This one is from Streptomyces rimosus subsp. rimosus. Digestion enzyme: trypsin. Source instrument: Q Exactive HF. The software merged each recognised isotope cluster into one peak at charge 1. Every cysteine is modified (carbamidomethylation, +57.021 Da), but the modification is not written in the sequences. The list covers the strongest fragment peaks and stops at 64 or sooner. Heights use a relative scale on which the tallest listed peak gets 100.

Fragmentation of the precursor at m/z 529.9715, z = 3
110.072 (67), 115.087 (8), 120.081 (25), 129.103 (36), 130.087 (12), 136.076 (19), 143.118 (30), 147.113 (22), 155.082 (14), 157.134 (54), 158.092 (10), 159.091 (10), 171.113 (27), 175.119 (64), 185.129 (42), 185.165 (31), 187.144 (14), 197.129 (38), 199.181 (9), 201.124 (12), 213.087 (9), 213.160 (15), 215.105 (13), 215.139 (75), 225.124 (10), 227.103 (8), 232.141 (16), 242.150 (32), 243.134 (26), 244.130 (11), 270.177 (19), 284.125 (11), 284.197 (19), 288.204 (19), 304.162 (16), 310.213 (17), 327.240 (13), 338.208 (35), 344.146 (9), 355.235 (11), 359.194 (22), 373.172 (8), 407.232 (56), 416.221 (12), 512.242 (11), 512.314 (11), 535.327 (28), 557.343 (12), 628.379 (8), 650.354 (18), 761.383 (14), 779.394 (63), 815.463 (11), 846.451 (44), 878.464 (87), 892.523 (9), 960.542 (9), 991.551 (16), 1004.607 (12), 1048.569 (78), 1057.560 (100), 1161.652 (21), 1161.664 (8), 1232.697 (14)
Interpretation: ELIALGLVEDKPYK
Match confidence: 0.99
PTMs: none; Monoisotopic mass: 1586.8920 Da; Precursor error: +0.4 ppm; Bonds covered: 11 of 13; Organism: Streptomyces rimosus
Peak assignments:
147.113  y1
407.232  y3
535.327  y4
650.354  y5
779.394  y6
878.464  y7
991.551  y8
1048.569  y9
1161.652  y10
1232.697  y11
243.134  b2
129.103  y1-H2O
130.087  y1-NH3
761.383  y6-H2O
225.124  b2-H2O
338.208  b3-H2O
215.139  a2
242.150  int(ALG)
284.197  int(LGL)
344.146  int(VED)
355.235  int(IALG)
373.172  int(EDK)
136.076  imm Y